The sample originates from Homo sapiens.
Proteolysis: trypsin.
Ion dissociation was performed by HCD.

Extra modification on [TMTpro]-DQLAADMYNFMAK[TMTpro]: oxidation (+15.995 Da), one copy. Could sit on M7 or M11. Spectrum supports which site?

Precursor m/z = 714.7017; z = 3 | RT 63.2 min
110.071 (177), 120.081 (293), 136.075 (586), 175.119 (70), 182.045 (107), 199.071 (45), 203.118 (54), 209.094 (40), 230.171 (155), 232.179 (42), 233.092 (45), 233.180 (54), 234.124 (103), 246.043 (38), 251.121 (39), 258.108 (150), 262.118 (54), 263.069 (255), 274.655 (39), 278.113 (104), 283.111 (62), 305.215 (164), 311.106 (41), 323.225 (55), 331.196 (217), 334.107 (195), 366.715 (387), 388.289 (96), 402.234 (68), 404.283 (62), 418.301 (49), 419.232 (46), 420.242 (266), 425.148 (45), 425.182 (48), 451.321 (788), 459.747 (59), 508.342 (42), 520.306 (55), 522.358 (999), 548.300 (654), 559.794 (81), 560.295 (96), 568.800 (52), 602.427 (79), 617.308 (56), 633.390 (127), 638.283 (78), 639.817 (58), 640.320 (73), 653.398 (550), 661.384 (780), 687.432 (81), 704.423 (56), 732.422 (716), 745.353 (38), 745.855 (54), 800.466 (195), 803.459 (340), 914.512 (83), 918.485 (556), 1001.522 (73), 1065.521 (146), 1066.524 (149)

Position of the modification: M7. Written out: [TMTpro]-DQLAADM[Oxidation]YNFMAK[TMTpro]. For y3 at 653.398, y4 at 800.466 and b7 at 1065.521, M7 gives a match and placement on M11 gives none.

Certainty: 99%
Fragment matches: 451.321 (y1); 522.358 (y2); 653.398 (y3); 800.466 (y4); 914.512 (y5); 420.242 (b1); 548.300 (b2); 661.384 (b3); 732.422 (b4); 803.459 (b5); 918.485 (b6); 1065.521 (b7); 1001.522 (b7-CH4SO); 520.306 (a2); 633.390 (a3); 704.423 (a4); 234.124 (int. NF-CO); 258.108 (int. AAD); 262.118 (int. NF); 263.069 (int. DM[Oxidation]); 278.113 (int. YN); 283.111 (int. M[Oxidation]Y-CO); 311.106 (int. M[Oxidation]Y); 334.107 (int. ADM[Oxidation]); 425.148 (int. M[Oxidation]YN); 425.182 (int. YNF); 120.081 (immonium F); 136.075 (immonium Y); 305.215 (whole tag); 1066.524 (b7 isotope)